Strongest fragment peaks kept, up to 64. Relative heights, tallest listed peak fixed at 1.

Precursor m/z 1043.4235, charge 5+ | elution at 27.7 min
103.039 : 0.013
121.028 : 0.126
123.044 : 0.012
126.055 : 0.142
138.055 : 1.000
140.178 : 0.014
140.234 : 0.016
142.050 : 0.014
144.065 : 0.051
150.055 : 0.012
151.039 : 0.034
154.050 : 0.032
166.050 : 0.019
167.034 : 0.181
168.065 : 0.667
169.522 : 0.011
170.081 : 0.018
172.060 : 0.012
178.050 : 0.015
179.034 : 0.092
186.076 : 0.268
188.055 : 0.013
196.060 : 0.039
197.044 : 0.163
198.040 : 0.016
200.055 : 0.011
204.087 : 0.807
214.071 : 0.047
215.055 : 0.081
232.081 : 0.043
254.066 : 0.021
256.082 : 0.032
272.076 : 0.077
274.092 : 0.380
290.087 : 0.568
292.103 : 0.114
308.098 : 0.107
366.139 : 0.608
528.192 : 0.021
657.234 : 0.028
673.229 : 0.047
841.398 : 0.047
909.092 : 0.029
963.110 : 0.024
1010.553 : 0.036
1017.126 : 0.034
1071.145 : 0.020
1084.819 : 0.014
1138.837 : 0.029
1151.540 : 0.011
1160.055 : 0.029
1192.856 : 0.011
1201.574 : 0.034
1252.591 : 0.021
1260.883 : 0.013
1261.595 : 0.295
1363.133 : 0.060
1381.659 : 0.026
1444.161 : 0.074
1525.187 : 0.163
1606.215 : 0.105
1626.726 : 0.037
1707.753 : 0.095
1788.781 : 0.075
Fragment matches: none made
Call: no confident match
Measured neutral mass: 5212.081 Da

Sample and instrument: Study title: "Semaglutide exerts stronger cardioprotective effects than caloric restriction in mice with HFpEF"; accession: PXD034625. Sampled organism(s): Mus musculus. Recorded for this sample: material: blood plasma. The protease here was trypsin. Fragmented using HCD.